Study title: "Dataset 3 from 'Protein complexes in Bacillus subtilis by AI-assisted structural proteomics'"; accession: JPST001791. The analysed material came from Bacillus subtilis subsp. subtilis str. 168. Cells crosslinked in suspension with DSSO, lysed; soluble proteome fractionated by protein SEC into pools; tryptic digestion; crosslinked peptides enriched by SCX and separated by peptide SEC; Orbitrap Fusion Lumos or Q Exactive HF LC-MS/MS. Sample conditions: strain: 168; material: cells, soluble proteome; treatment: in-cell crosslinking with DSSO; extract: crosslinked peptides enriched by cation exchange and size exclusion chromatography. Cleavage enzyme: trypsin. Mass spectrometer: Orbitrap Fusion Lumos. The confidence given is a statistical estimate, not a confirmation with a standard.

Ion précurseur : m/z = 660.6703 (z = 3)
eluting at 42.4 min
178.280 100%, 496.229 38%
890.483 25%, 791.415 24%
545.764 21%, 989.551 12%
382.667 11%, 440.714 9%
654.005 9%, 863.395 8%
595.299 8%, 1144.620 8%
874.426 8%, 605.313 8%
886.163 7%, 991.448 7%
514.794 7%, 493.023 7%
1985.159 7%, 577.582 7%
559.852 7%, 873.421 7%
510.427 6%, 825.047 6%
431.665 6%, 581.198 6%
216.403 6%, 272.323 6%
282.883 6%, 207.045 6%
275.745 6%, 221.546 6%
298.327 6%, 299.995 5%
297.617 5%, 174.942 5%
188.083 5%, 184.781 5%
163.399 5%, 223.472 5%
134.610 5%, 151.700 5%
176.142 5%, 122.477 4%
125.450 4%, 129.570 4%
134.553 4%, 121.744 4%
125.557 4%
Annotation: 605.31 is y5, 791.42 is y7, 890.48 is y8, 989.55 is y9, 382.67 is b7 2+, 863.40 is b8, 991.45 is b9, 496.23 is b9 2+, 545.76 is b10 2+, 595.30 is b11 2+
Candidate peptides:
- STGKQDM[Oxidation]VQVVSVDELTK (90%)
Mods: oxidation on M7
Monoisotopic mass: 1978.9881 Da
Precursor mass error: +0.5 ppm
Matched intensity: 33%
From protein: Menaquinol:cytochrome c reductase iron-sulfur subunit (qcrA, P46911)
Protein's organism: Bacillus subtilis